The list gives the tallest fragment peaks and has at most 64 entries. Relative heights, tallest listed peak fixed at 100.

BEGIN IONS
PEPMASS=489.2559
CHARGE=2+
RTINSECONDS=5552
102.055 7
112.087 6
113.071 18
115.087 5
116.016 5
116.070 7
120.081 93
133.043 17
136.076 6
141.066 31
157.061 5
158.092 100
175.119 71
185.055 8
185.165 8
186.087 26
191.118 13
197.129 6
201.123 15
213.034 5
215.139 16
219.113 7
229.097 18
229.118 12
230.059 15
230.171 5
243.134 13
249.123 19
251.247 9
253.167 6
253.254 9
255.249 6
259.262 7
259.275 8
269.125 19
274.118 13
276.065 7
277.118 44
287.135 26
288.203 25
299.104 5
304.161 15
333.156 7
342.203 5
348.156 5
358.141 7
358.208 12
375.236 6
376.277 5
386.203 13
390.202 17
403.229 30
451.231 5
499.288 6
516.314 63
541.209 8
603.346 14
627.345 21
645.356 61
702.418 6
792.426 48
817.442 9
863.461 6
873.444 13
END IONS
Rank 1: NAFELVER [confident, 99%]
Mods: none | Intensity explained: 68% | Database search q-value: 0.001 | Source protein: non-specific serine/threonine protein kinase (MGAL_10B038689, A0A8B6E8L2) | Position in protein: 558-565 | Protein's organism: Mytilus galloprovincialis | Residues whose order the peaks leave open: none
Labelled peaks:
y1 175.12
y2 304.16
y3 403.23
y4 516.31
y5 645.36
y6 792.43
y7 863.46
b2 186.09
b3 333.16
y2-17 287.14
y3-17 386.20
y4-17 499.29
y5-18 627.35
a2 158.09
int. AF-28 191.12
int. VE-28 201.12
int. EL-28 215.14
int. AF 219.11
int. VE 229.12
int. EL 243.13
int. FE-28 249.12
int. FE 277.12
int. ELV 342.20
int. AFE 348.16
int. FEL 390.20
E immonium 102.06
R-17 immonium 112.09
F immonium 120.08

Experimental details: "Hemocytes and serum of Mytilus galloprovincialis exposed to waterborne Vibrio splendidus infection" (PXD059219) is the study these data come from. Origin (species): Mytilus galloprovincialis. Recorded for this sample: run type: fraction series; material: hemocytes; tmt mix: 5 control and 5 Vibrio splendidus infected pools; fraction: high pH fraction 1. The digest was prepared with trypsin. Data acquired on LTQ Orbitrap Elite.